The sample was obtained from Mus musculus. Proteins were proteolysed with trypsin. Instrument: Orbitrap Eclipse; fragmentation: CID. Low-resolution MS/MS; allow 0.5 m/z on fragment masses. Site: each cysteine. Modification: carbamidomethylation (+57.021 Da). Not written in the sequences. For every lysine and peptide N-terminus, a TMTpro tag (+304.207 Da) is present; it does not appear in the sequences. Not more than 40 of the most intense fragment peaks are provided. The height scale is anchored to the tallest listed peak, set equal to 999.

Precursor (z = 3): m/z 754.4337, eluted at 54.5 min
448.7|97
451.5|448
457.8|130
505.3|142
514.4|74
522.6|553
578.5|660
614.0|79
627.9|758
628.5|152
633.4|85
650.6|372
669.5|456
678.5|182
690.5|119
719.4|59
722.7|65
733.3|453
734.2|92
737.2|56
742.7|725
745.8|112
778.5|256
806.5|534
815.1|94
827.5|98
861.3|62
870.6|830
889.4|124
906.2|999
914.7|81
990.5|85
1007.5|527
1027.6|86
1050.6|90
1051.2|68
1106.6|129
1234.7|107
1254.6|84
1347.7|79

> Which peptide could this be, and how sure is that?
GNLTHSLQVTQQQAK
Reliability: secure

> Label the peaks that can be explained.
451.5 -> y1 | 522.6 -> y2 | 650.6 -> y3 | 778.5 -> y4 | 1007.5 -> y6 | 1106.6 -> y7 | 1234.7 -> y8 | 1347.7 -> y9 | 690.5 -> b4 | 827.5 -> b5 | 914.7 -> b6 | 457.8 -> b6 2+ | 1027.6 -> b7 | 514.4 -> b7 2+ | 578.5 -> b8 2+ | 1254.6 -> b9 | 627.9 -> b9 2+ | 678.5 -> b10 2+ | 742.7 -> b11 2+ | 806.5 -> b12 2+ | 870.6 -> b13 2+ | 906.2 -> b14 2+ | 633.4 -> y3-NH3 | 990.5 -> y6-NH3 | 669.5 -> b10-H2O 2+ | 733.3 -> b11-H2O 2+ | 505.3 -> y2-NH3 or b7-H2O 2+

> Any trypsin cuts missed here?
None present.

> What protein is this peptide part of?
Rootletin (Crocc, Q8CJ40), residues 607 to 621.